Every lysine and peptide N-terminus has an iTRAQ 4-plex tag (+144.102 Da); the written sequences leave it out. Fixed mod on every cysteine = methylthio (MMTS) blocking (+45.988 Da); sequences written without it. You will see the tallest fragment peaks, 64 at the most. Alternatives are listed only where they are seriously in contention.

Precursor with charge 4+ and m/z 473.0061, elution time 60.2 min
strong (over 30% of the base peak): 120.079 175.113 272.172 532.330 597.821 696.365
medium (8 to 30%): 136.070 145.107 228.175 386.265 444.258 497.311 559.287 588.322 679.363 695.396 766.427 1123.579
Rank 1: GLEDKYEAYFLPR (prob. 99%)
Molecular formula: C83[13C]6H133N19[15N]2O24
Mass error: -1.1 ppm
Share of listed intensity explained: 61%
Backbone bonds with an ion: 6 of 12
Precursor neutral mass: 1887.995 Da
Assigned peaks:
| m/z | ion |
|---|---|
| 120.079 | imm F |
| 272.172 | y2 |
| 444.258 | b3 |
| 532.330 | y4 |
| 559.287 | b4 |
| 597.821 | b8++ |
| 695.396 | y5 |
| 766.427 | y6 |
| 1123.579 | b7 |

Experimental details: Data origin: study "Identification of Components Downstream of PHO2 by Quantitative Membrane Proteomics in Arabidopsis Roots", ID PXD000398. Species of origin: Arabidopsis thaliana. Experimental condition: material: root; fraction: SCX fraction 48. Proteins were subjected to digestion with trypsin. Data were collected on TripleTOF 5600.